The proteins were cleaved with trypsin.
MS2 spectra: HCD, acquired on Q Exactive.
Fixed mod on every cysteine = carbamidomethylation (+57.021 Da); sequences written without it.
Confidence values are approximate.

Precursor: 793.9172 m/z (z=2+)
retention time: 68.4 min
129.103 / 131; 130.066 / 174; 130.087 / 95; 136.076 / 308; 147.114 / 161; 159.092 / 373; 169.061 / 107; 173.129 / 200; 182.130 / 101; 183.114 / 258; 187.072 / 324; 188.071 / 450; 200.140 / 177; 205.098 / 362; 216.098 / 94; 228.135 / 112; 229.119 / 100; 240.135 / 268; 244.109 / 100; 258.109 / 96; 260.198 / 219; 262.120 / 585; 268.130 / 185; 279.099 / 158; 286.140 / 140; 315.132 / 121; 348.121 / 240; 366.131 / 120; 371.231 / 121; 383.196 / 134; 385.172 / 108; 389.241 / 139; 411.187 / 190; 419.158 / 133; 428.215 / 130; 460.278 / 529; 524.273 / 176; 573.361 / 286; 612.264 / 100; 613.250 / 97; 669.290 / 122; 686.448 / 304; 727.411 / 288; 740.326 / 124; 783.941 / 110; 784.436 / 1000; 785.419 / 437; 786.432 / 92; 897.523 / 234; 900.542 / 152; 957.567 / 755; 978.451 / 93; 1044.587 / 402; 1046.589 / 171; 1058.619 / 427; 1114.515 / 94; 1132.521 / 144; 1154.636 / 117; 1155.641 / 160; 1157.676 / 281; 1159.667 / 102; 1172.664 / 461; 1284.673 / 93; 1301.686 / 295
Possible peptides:
  EGVENTGDVLIAELK	confident
PTMs: none
Formula: C68H115N17O26
Monoisotopic mass: 1585.8199 Da
Mass error: -0.0 ppm
Explained intensity: 40%
Measured neutral mass: 1585.820 Da
Peak identities:
147.114  y1
260.198  y2
389.241  y3
460.278  y4
573.361  y5
686.448  y6
900.542  y8
957.567  y9
1058.619  y10
1172.664  y11
1301.686  y12
187.072  b2
286.140  b3
129.103  y1-H2O
130.087  y1-NH3
371.231  y3-H2O
1154.636  y11-H2O
1155.641  y11-NH3
1284.673  y12-NH3
169.061  b2-H2O
268.130  b3-H2O
612.264  b6-H2O
613.250  b6-NH3
669.290  b7-H2O
216.098  int(NT)
229.119  int(VE)
Likely co-fragmented peptide: QEGIIFIGPPSSAIR/2 at m/z 792.94, with b2 258.109, b3 315.132, b4 428.215, y7 727.411, y8 784.436, y9 897.523, y10 1044.587, y11 1157.676